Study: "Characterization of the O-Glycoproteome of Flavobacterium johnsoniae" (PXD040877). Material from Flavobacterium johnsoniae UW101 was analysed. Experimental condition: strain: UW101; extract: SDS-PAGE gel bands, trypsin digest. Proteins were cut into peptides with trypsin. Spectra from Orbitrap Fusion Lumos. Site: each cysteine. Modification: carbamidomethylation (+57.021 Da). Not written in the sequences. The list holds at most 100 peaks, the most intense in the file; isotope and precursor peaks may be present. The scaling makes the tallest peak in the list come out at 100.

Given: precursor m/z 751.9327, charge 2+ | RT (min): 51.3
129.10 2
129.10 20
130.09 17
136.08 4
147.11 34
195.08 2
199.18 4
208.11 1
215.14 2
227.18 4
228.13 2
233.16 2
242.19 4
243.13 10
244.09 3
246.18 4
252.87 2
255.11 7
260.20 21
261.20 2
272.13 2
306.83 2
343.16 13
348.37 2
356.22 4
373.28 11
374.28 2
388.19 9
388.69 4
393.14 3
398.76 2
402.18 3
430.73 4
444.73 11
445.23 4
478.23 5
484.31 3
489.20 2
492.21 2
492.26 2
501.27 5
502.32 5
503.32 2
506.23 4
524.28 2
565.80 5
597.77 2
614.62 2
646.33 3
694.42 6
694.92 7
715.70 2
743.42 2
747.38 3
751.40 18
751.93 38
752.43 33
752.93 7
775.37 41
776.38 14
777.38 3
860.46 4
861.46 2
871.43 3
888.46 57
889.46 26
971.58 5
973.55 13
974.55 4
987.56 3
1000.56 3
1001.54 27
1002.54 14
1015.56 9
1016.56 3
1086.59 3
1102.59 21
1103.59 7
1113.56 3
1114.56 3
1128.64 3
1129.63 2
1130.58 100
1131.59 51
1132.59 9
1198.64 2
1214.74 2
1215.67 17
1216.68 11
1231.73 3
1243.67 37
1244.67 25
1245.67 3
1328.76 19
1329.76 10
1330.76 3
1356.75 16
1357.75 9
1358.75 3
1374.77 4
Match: DRFINELIELLK, very strong
Calculated mass: 1501.8504 Da | Mass error: +0.3 ppm | Share of listed intensity explained: 88% | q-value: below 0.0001 | Protein match: Peptidase subfamily M20A peptidase dimerisation domain protein (Fjoh_1360, A5FK78) | Taxon: Flavobacterium johnsoniae | Measured neutral mass: 1501.851 Da | Order not fixed by the main ion series: F3-I4
Identified fragments: y1-H2O 129.10, y1-NH3 130.09, y1 147.11, internal-LI-CO 199.18, internal-EL-CO 215.14, internal-LI 227.18, internal-IN 228.13, y2-H2O 242.19, internal-EL 243.13, internal-NE 244.09, b2-NH3 255.11, y2 260.20, y2 M+1 261.20, b2 272.13, internal-ELI 356.22, y3 373.28, y3 M+1 374.28, b6++ 388.19, b6++ M+1 388.69, b3-NH3 402.18, b7++ 444.73, b7++ M+1 445.23, y4-H2O 484.31, b8++ 501.27, y4 502.32, y4 M+1 503.32, b9++ 565.80, b5 646.33, y11++ 694.42, y11++ M+1 694.92, precursor-NH3++ 743.42, a6 747.38, precursor++ 751.93, precursor++ M+1 752.43, precursor++ M+2 752.93, b6 775.37, b6 M+1 776.38, b6 M+2 777.38, a7 860.46, a7 M+1 861.46, b7-NH3 871.43, b7 888.46, b7 M+1 889.46, y8 971.58, a8 973.55, a8 M+1 974.55, b8 1001.54, b8 M+1 1002.54, a9 1102.59, a9 M+1 1103.59, b9-NH3 1113.56, b9-NH3 M+1 1114.56, b9 1130.58, b9 M+1 1131.59, b9 M+2 1132.59, a10 1215.67, a10 M+1 1216.68, y10 1231.73, b10 1243.67, b10 M+1 1244.67, b10 M+2 1245.67, a11 1328.76, a11 M+1 1329.76, a11 M+2 1330.76, b11 1356.75, b11 M+1 1357.75, b11 M+2 1358.75